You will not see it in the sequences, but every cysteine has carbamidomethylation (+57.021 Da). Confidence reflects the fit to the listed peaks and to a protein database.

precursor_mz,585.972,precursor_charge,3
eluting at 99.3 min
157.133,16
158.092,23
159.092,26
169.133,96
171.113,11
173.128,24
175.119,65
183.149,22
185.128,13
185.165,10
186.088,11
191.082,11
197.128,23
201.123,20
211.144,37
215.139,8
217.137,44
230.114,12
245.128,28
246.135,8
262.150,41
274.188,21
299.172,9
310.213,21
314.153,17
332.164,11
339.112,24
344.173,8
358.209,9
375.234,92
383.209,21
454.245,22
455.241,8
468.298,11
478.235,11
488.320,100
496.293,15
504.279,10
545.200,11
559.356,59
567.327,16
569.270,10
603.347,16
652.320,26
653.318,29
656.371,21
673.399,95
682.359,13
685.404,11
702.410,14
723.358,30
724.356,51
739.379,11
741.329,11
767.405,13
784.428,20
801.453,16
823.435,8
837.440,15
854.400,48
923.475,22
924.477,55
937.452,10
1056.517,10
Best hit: IPVWADGDTQNALLSR (prob. 0.98)
Mods: none
Elemental formula: C77H122N22O25
Calculated monoisotopic mass: 1754.8951 Da
Bond coverage: 14 of 15
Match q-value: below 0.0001
Protein match: Metallo-beta-lactamase domain-containing protein (SPO2743, Q5LPV6)
Position in protein: 105-120
Species: Ruegeria pomeroyi
Precursor neutral mass: 1754.894 Da
Annotated peaks: 175.119: y1, 262.150: y2, 375.234: y3, 488.320: y4, 559.356: y5, 673.399: y6, 801.453: y7, 211.144: b2, 310.213: b3, 496.293: b4, 567.327: b5, 682.359: b6, 739.379: b7, 854.400: b8, 158.092: y1-NH3, 245.128: y2-NH3, 358.209: y3-NH3, 656.371: y6-NH3, 784.428: y7-NH3, 937.452: b9-H2O, 183.149: a2, 468.298: a4, 157.133: int. AL-CO, 169.133: int. PV-CO, 173.128: int. LS-CO, 185.128: int. AL, 186.088: int. NA, 197.128: int. PV, 201.123: int. LS, 230.114: int. TQ, 299.172: int. NAL, 383.209: int. PVW, 454.245: int. PVWA, 569.270: int. PVWAD, 159.092: immonium W

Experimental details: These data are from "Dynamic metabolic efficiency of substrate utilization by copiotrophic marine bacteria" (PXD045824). Species listed for the study: Alteromonas macleodii and Ruegeria pomeroyi DSS-3. Sample conditions: strain: DSS-3; material: cells; medium: acetate. The digestion used trypsin. Measured on Orbitrap Fusion.